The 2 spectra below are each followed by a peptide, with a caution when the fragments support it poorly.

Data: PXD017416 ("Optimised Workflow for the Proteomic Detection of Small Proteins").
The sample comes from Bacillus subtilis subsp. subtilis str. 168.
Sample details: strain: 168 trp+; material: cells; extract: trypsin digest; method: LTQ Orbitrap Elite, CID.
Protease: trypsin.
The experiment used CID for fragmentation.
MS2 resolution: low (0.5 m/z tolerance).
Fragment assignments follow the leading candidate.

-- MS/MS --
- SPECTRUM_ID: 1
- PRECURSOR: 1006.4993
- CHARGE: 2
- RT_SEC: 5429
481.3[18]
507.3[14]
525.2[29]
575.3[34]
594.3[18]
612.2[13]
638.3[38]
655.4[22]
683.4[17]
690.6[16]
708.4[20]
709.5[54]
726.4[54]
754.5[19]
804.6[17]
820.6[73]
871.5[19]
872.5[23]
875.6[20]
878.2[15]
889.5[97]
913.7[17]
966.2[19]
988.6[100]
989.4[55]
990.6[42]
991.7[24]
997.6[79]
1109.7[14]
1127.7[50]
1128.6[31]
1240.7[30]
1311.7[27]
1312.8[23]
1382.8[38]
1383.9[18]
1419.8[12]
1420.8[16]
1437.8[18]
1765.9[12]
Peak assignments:
- 575.3: y5
- 690.6: y6 +D
- 804.6: y7 +N
- 990.6: y9 +SV
- 1127.7: y10 +H
- 1240.7: y11 +L
- 1311.7: y12 +A
- 1382.8: y13 +A
- 820.6: y16++ +GSI
- 878.2: y17++ +D
- 913.7: y18++ +A
- 1437.8: b14
- 683.4: b7-H2O
- 754.5: b8-H2O
- 1419.8: b14-H2O
- 1109.7: b11 or y10-H2O
- 997.6: parent-H2O++
- 991.7: y9 M+1
- 1128.6: y10 M+1
- 1312.8: y12 M+1
- 1383.9: y13 M+1
Hits:
1. [+57.0215]-EADGSIAALHSVNDLDVTK (tentative, 60%)
2. E[+57.0215]ADGSIAALHSVNDLDVTK (speculative, 25%)

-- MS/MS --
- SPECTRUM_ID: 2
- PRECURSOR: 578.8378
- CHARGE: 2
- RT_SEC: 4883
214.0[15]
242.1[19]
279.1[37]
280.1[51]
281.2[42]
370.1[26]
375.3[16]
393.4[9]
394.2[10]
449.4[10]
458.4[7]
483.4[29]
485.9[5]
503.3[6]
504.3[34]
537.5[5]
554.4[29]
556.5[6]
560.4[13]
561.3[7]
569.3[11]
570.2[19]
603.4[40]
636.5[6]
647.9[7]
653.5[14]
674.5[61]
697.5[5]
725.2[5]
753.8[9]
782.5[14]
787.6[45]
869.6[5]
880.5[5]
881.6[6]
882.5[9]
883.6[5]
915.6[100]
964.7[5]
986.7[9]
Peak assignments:
- 375.3: y3 +SIR
- 504.3: y4 +E
- 603.4: y5 +V
- 674.5: y6 +A
- 787.6: y7 +L
- 394.2: y7++
- 915.6: y8 +Q
- 458.4: y8++
- 986.7: y9 +A
- 483.4: b4
- 554.4: b5 +A
- 653.5: b6 +V
- 782.5: b7 +E
- 869.6: b8 +S
- 449.4: y8-H2O++
- 537.5: b5-NH3
- 636.5: b6-NH3
- 964.7: b9-H2O
- 570.2: parent-H2O++
Hits:
1. [+57.0215]-LAQLAVESIR (fair, 80%)